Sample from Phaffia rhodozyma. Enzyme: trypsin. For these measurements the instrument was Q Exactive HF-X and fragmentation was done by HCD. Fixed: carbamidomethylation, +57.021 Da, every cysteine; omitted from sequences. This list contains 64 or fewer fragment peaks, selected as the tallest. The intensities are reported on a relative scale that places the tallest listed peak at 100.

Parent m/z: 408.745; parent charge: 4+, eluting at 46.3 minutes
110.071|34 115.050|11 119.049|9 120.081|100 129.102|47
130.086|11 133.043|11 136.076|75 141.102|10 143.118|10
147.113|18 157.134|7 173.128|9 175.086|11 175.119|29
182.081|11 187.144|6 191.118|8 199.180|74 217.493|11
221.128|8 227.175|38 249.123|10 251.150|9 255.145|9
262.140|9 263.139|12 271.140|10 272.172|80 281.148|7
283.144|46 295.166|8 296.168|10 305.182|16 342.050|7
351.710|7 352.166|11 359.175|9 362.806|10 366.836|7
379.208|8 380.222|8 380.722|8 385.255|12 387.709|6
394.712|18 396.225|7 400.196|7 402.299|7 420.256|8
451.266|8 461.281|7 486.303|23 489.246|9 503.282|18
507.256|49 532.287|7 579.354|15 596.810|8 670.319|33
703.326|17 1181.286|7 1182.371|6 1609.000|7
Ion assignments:
ion	m/z
y1	175.12
y2	272.17
y3	385.26
y4	486.30
b7++	396.23
y2-NH3	255.15
b7-NH3++	387.71
imm. H	110.07
Likeliest peptide: KSILHPDLK[+114.0429]TIPR
Confidence: very high
Modified residues: a diglycine remnant of ubiquitin on K9
Intensity explained: 18%
Residues the ladder does not order: K1-D7, L8-K9